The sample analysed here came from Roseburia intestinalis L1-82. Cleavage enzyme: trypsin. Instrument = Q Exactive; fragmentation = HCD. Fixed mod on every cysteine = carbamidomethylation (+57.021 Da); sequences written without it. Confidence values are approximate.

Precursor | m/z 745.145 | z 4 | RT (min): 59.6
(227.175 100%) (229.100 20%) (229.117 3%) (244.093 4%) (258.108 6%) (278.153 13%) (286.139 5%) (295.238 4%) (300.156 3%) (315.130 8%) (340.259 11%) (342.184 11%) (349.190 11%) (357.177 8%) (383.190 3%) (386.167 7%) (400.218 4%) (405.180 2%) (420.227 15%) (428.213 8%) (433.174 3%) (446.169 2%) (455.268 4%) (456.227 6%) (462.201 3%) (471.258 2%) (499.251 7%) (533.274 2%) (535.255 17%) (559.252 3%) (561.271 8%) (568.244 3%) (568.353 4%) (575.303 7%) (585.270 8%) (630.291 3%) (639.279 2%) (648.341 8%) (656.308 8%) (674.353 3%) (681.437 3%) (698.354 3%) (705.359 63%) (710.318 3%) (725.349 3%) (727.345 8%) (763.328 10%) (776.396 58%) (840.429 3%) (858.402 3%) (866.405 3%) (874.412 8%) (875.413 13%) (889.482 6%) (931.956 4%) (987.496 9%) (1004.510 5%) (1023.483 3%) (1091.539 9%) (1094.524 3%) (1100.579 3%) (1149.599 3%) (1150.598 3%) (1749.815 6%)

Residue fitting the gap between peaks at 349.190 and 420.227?
gap=71.037; residue=alanine (A); residue mass=71.037

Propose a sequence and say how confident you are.
* ILIPMINEAAFIKM[Oxidation]EGVSDIAGIDAAMK (98%)

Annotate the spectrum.
227.175 [b2] | 229.100 [PM internal] | 229.117 [DI internal] | 244.093 [NE internal] | 258.108 [DAA internal] | 278.153 [y2] | 286.139 [EGV internal] | 300.156 [DIA internal] | 315.130 [NEA internal] | 340.259 [b3] | 342.184 [IPM internal] | 349.190 [y3] | 357.177 [INE internal] | 386.167 [NEAA internal] | 405.180 [KM[Oxidation]E internal] | 420.227 [y4] | 428.213 [INEA internal] | 433.174 [M[Oxidation]EGV internal] | 455.268 [LIPM internal] | 456.227 [PMIN internal] | 462.201 [KM[Oxidation]EG internal] | 535.255 [y5] | 568.353 [b5] | 585.270 [PMINE internal] | 648.341 [y6] | 656.308 [PMINEA internal] | 681.437 [b6] | 705.359 [y7] | 776.396 [y8] | 889.482 [y9] | 1004.510 [y10] | 1091.539 [y11]